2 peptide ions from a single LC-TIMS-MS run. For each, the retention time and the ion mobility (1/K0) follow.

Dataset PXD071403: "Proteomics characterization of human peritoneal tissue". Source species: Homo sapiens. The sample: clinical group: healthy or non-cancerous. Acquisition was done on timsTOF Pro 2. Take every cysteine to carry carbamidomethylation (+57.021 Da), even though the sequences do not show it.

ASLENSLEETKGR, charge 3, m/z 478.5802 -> 1/K0 0.740, RT 11.6 min
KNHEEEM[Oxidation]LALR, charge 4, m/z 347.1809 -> 1/K0 0.678, RT 7.4 min